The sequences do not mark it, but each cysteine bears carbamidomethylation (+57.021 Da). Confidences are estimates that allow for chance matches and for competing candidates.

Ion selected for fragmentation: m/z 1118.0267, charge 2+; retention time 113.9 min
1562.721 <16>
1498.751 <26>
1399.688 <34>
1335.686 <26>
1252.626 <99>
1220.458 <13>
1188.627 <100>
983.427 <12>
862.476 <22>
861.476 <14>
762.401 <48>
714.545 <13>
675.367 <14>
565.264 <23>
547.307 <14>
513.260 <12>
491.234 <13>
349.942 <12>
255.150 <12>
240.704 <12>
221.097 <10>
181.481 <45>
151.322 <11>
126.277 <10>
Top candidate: LGVENCYFPM(ox)FVSQSALEK
Reliability: fairly high
Modifications: oxidation on M10
Formula: C100H151N23O31S2
Calculated mass: 2234.0388 Da
Precursor mass error: +0.0 ppm
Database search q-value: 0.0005
Protein: Bifunctional glutamate/proline--tRNA ligase (EPRS1, P07814)
Measured neutral mass: 2234.039 Da
Fragment assignments:
1562.721 <16> n/a
1498.751 <26> y13-CH4SO
1399.688 <34> y12
1335.686 <26> y12-CH4SO
1252.626 <99> y11
1220.458 <13> n/a
1188.627 <100> y11-CH4SO
983.427 <12> b8
862.476 <22> n/a
861.476 <14> y8
762.401 <48> y7
714.545 <13> n/a
675.367 <14> y6
565.264 <23> n/a
547.307 <14> y5
513.260 <12> b5
491.234 <13> int PM(ox)FV
349.942 <12> n/a
255.150 <12> n/a
240.704 <12> n/a
221.097 <10> n/a
181.481 <45> n/a
151.322 <11> n/a
126.277 <10> n/a

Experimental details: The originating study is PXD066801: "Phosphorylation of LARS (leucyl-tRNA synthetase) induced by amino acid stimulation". The sample was prepared from Homo sapiens. Experimental condition: strain: HEK293T; material: cells; genotype: overexpression of FLAG-tagged LARS; extract: anti-FLAG affinity purification, in-gel digest of LARS band. enzyme=trypsin. Recorded on Orbitrap Eclipse.